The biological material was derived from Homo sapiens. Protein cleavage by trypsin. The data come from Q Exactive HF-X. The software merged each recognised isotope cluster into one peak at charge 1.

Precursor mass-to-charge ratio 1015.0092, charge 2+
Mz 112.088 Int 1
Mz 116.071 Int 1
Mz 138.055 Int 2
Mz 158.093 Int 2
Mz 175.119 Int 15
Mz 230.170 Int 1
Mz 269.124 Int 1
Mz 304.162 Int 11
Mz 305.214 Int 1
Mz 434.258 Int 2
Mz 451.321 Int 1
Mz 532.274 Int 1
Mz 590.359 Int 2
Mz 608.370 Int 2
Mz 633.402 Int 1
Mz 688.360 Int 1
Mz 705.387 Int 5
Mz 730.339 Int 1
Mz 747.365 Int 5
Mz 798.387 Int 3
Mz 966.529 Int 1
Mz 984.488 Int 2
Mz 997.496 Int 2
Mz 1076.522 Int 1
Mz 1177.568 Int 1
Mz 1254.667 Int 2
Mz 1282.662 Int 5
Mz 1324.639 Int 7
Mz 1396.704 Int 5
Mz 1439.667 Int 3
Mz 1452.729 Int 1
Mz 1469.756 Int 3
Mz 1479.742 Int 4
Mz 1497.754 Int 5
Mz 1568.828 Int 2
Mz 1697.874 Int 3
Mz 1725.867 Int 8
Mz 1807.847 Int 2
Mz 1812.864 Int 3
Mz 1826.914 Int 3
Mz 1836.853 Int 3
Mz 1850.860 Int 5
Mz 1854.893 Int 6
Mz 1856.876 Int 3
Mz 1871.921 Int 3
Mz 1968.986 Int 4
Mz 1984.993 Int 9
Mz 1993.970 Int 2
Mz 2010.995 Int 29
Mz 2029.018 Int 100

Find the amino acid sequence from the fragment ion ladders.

The precursor m/z of 1015.0092 at charge 2+ translates to a neutral mass of 2028.004 Da.

Starting from water plus a proton (19.018), the y series reads from the C-terminus:
y1 175.119: +156.101 = R
y2 304.162: +129.043 = E
y4 532.274: +228.112 = a mass that would fit D + L/I, or E + V, or M + P
y6 747.365: +215.091 = a mass that would fit N + T, or Q + S
y 1076.522: +329.157 = an unread stretch
y 1177.568: +101.046 = T
y 1324.639: +147.071 = F
y 1439.667: +115.028 = D
Subtracting the last y ion from MH+: 589.34 = a mass that would fit E + R, or V + W, after taking off the terminal +304.21

b-ion ladder, read starting at the N-terminus, from a single proton (1.007):
b1 434.258: +433.251 = E with the terminal +304.21
b2 590.359: +156.101 = R
b3 705.387: +115.028 = D
b 1282.662: +577.275 = an unread stretch
b 1396.704: +114.042 = N
b 1497.754: +101.050 = T
b 1725.867: +228.113 = a mass that would fit D + L/I, or E + V, or M + P
b 1854.893: +129.026 = E
From: last b ion; to: whole peptide (MH+ - H2O); difference: 156.11 = R

Sequence with mass gaps: (tmtpro)-ERDFT{329.157}NT{228.113}ER.

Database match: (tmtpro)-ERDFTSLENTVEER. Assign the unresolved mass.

SLE weighs 329.159, for the gap of 329.157.
VE weighs 228.111, for the gap of 228.113.
Whole peptide: calculated 2028.008 Da, measured 2028.004.

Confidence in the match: very high
Assigned peaks: imm. R-NH3 = 112.09; y1-NH3 = 158.09; y1 = 175.12; y2 = 304.16; tag ion = 305.21; b1 = 434.26; y4 = 532.27; b2 = 590.36; b3-NH3 = 688.36; b3 = 705.39; y6-NH3 = 730.34; y6 = 747.37; y13(2+) = 798.39; y9 = 1076.52; y10 = 1177.57; a8 = 1254.67; b8 = 1282.66; y11 = 1324.64; b9 = 1396.70; y12 = 1439.67; a10 = 1469.76; b10-H2O = 1479.74; b10 = 1497.75; a12 = 1697.87; b12 = 1725.87; a13 = 1826.91; b13 = 1854.89; p = 2029.02